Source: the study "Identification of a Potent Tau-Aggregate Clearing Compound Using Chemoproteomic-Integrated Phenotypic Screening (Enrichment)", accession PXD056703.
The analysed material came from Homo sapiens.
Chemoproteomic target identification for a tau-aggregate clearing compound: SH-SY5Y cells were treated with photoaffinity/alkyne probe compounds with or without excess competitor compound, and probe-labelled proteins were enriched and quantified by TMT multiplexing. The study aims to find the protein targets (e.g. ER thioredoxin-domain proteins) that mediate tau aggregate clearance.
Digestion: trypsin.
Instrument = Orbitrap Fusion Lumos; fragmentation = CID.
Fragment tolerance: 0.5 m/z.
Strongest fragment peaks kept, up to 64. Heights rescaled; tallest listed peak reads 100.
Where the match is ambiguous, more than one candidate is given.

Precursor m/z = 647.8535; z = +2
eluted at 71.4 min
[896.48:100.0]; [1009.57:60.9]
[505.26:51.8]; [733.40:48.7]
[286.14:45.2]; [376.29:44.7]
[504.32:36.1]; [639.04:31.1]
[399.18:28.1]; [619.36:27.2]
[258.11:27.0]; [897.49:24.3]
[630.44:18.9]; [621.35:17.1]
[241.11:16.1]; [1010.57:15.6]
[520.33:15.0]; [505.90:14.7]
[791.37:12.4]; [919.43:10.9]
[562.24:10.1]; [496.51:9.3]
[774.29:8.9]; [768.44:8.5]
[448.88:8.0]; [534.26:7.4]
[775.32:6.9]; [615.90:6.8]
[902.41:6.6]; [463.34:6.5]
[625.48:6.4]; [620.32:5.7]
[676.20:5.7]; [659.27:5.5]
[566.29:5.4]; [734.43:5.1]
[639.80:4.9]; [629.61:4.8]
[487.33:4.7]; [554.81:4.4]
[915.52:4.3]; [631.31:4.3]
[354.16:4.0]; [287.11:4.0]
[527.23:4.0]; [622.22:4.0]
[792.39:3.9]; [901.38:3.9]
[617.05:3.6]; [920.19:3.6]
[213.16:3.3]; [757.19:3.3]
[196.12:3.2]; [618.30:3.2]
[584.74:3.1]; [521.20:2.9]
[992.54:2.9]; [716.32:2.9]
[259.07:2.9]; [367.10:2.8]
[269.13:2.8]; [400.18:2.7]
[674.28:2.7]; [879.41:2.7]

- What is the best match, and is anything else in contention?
  WVIYNDQK[TMT6plex] (prob. 99%)

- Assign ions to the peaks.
  258.11 a2 | 286.14 b2 | 376.29 y1 | 399.18 b3 | 400.18 b3 isotope | 448.88 y5++ | 487.33 y2-NH3 | 496.51 y6-H2O++ | 504.32 y2 | 505.26 y6++ | 534.26 a4 | 554.81 y7++ | 562.24 b4 | 619.36 y3 | 620.32 y3 isotope | 639.04 prec-H2O++ | 659.27 b5-NH3 | 716.32 y4-NH3 | 733.40 y4 | 734.43 y4 isotope | 774.29 b6-NH3 | 791.37 b6 | 792.39 b6 isotope | 879.41 y5-NH3 | 896.48 y5 | 897.49 y5 isotope | 901.38 b7-H2O | 902.41 b7-NH3 | 919.43 b7 | 992.54 y6-NH3 | 1009.57 y6 | 1010.57 y6 isotope

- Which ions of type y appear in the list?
  y1, y2, y3, y4, y5, y6 and y7.

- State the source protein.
  Ubiquitin carboxyl-terminal hydrolase 5 (USP5, P45974), residues 829 to 836.

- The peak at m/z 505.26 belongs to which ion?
  At m/z 505.26: y6++, corresponding to the last 6 residues (IYNDQK), charge 2+.

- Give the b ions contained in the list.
  b2, b3, b4, b6 and b7.